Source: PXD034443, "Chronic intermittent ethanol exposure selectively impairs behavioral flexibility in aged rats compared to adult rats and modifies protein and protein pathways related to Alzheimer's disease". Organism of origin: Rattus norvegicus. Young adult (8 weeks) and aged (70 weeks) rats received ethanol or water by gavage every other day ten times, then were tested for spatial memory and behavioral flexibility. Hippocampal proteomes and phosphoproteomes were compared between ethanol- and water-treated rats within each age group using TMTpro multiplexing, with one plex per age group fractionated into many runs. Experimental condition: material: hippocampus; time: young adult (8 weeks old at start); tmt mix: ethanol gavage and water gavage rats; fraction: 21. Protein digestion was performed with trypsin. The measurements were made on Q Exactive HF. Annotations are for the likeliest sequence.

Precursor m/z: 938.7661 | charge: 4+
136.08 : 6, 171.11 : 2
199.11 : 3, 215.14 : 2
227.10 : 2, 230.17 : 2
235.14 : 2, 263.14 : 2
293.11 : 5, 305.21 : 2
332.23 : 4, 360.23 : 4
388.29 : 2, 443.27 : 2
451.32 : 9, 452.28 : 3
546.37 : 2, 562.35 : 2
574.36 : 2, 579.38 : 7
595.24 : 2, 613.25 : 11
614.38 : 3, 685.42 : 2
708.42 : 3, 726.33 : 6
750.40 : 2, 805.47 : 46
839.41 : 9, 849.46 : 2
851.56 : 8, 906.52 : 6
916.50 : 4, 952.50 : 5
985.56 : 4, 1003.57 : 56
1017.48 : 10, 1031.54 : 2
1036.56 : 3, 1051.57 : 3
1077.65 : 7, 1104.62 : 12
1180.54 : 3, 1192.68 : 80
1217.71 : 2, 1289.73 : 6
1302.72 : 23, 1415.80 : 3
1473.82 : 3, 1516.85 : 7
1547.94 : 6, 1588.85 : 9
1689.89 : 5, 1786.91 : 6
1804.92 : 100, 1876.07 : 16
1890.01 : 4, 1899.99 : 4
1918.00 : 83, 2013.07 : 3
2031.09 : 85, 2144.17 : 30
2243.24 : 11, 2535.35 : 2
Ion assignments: y1 +K[+304.2071] at 451.32 | y2 +Q at 579.38 | y3 +E at 708.42 | y4 +P at 805.47 | y5 +T at 906.52 | y6 +P at 1003.57 | y7 +T at 1104.62 | y8 +L at 1217.71 | b2 +[+304.2071]-NK[+304.2071] at 851.56 | b4 +PE at 1077.65 | b5 +D at 1192.68 | b6 +P at 1289.73 | b8 +PS at 1473.82 | b9 +D at 1588.85 | b10 +T at 1689.89 | b11 +D at 1804.92 | b12 +I at 1918.00 | b13 +L at 2031.09 | b14 +I at 2144.17 | b15 +V at 2243.24 | b17 +YE at 2535.35 | y2-NH3 at 562.35 | y6-H2O at 985.56 | b11-H2O at 1786.91 | b12-H2O at 1899.99 | b13-H2O at 2013.07 | a12 at 1890.01 | int TP-CO at 171.11 | int TP at 199.11 | int LT at 215.14 | int PE at 227.10 | int VY-CO at 235.14 | int VY at 263.14 | int YE at 293.11 | int PPSDTD at 613.25 | imm(Y) at 136.08 | intact tag at 305.21
Putative IDs:
1. [+304.2071]-NK[+304.2071]PEDPPSDTDILIVYELTPTPEQK[+304.2071] (confident)
Modifications: a TMTpro tag on the N-terminus, a TMTpro tag on K2 and a TMTpro tag on K25
Share of listed intensity explained: 83%
Cleavages seen: 20 of 24
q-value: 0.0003
From protein: E3 SUMO-protein ligase RanBP2 (Ranbp2, A0A8I5YC36)
Organism: Rattus norvegicus